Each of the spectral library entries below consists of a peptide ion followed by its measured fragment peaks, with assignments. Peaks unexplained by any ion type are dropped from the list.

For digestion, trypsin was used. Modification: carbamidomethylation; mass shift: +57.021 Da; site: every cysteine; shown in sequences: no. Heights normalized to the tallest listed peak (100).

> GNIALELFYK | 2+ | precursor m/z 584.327
86.098, 55.7 imm. L/I
120.082, 19.9 imm. F
285.155, 35.8 b3
310.180, 31.8 y2
390.203, 15.9 ELF internal
457.247, 43.8 y3
812.467, 100.0 y6
883.508, 55.7 y7
996.564, 12.0 y8
ID confidence: 0.98

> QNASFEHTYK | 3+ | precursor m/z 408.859
101.071, 10.2 a1
102.055, 10.8 imm. E
110.072, 78.3 imm. H
120.081, 100.0 imm. F
129.103, 96.1 y1-H2O
130.087, 85.0 y1-NH3
136.076, 16.1 imm. Y
147.113, 83.0 y1
159.077, 6.6 AS internal
207.113, 38.4 SF-CO internal
225.098, 23.0 b2-H2O
226.083, 64.2 b2-NH3
235.109, 7.3 SF internal
239.114, 19.4 HT internal
249.123, 23.4 FE-CO internal
267.111, 10.4 EH internal
274.646, 18.0 y4^2
277.118, 10.5 FE internal
297.118, 7.1 b3-NH3
310.176, 24.7 y2
330.162, 22.8 y5-H2O^2
339.166, 8.4 y5^2
383.167, 19.7 b4-H2O
398.673, 8.3 b7-H2O^2
402.856, 49.4 precursor-H2O^3
411.223, 40.4 y3
412.701, 46.7 y6^2
447.212, 9.3 y7-H2O^2
456.217, 41.7 y7^2
491.734, 8.2 y8^2
530.272, 9.6 y4-H2O
540.245, 10.2 y9-NH3^2
548.286, 47.8 y4
677.327, 40.5 y5
824.392, 21.8 y6
911.433, 9.2 y7
ID confidence: 0.99